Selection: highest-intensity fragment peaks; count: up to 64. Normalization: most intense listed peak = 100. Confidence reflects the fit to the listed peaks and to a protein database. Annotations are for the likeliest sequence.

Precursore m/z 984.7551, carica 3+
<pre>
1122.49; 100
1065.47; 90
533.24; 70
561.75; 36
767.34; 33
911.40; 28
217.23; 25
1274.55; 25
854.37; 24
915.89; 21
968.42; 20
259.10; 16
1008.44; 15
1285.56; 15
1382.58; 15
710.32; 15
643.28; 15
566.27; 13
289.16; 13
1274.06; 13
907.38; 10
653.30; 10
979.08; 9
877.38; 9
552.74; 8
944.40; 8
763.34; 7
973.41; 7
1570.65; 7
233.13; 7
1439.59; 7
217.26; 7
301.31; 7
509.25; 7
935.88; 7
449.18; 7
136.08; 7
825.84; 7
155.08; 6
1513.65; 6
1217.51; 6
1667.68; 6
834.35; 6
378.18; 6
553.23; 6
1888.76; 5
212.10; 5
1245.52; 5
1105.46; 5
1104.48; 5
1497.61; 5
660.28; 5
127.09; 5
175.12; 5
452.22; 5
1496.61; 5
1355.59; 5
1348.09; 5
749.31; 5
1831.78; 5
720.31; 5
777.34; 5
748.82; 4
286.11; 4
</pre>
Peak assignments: y1 175.12, y3 289.16, y4 452.22, y5 509.25, y6 566.27, y7 653.30, y8 710.32, y9 767.34, y10 854.37, y11 911.40, y12 968.42, y15 1285.56, y15(2+) 643.28, y18 1513.65, y19 1570.65, y28(2+) 1245.52, y29(2+) 1274.06, b3 259.10, b8 763.34, b9 877.38, b10 1008.44, b11 1065.47, b11(2+) 533.24, b12 1122.49, b12(2+) 561.75, b14 1382.58, b15 1439.59, b15(2+) 720.31, b16 1496.61, b16(2+) 748.82, b17(2+) 777.34, b18 1667.68, b18(2+) 834.35, b19(2+) 915.89, b20(2+) 944.40, b12-H2O 1104.48, b12-NH3 1105.46, b12-H2O(2+) 552.74, b12-NH3(2+) 553.23, b18-NH3(2+) 825.84, b19-NH3(2+) 907.38, b20-NH3(2+) 935.88, p-NH3(3+) 979.08, GP-CO internal 127.09, GP internal 155.08, GGP internal 212.10, GGGN internal 286.11, Y immonium 136.08, y29(2+) M+1 1274.55, b16 M+1 1497.61
Peptide matches:
1. SGNFGGSRNMGGPYGGGNYGPGGSGGSGGYGGR - 0.99
Modified residues: none; Precursor mass error: +1.5 ppm; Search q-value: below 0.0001; Protein match: Heterogeneous nuclear ribonucleoproteins A2/B1 (Hnrnpa2b1, O88569); Protein's organism: Mus musculus; Observed mass: 2951.243 Da; Residues the ladder does not order: S1-N3, G6-R8, P13-Y14

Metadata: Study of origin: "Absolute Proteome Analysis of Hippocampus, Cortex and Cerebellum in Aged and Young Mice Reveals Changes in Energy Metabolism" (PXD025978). organism=Mus musculus. Sample conditions: strain: C57BL/10J; extract: SDS lysate, MED FASP LysC and trypsin digest. The proteins had been digested by trypsin. Acquisition details: instrument Q Exactive HF, fragmentation HCD.